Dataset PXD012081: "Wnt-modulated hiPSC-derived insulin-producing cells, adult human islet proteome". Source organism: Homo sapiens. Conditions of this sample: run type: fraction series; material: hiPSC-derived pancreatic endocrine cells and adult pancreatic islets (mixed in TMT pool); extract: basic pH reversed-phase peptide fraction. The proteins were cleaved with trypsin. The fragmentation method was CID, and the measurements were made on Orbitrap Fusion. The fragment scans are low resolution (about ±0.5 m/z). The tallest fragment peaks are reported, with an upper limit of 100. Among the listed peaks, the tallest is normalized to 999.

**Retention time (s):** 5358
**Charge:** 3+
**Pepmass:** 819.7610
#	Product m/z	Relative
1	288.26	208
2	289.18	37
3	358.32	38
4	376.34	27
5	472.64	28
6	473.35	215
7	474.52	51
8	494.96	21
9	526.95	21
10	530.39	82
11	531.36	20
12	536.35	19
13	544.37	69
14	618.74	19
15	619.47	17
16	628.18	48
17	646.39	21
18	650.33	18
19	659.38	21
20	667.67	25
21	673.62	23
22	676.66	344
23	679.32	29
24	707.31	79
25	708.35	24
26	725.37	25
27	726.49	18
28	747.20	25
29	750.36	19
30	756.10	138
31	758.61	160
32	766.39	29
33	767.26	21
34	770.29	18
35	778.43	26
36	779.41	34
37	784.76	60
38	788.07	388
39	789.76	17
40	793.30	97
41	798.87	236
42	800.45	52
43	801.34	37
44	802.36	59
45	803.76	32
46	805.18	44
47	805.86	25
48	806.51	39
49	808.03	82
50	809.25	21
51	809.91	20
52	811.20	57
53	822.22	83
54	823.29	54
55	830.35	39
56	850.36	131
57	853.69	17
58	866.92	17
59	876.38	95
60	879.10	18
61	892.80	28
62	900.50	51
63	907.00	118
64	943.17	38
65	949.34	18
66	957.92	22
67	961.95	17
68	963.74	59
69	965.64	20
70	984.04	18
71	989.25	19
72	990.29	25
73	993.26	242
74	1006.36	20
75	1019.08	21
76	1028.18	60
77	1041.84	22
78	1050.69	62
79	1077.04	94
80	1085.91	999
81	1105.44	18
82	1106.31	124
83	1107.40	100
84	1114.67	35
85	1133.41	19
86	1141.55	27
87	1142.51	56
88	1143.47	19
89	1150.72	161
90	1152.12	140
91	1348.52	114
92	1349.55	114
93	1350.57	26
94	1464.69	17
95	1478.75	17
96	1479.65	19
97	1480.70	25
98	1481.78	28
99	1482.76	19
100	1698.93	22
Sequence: [+229.1629]-QDAYDGK[+229.1629]DYIALNEDLR, confident, 99%
PTMs: a TMT 6/10/11-plex tag on the N-terminus and a TMT 6/10/11-plex tag on K7
Precursor mass error: +0.9 ppm
Intensity explained: 46%
Backbone bonds with an ion: 12 of 16
Taxon: Homo sapiens
Fragment ions:
1085.91	b15++
676.66	b8++
993.26	y15++
473.35	b2+
288.26	y2+
850.36	b11++
1106.31	y9+
1107.40	y9+ iso1
876.38	y13++
822.22	b5+
707.31	b4+
544.37	b3+
1050.69	y16++
1028.18	b14++
963.74	b13++
823.29	b5+ iso1
474.52	b2+ iso1
830.35	y7+
358.32	b1+
708.35	b4+ iso1
1698.93	b11+
646.39	y5+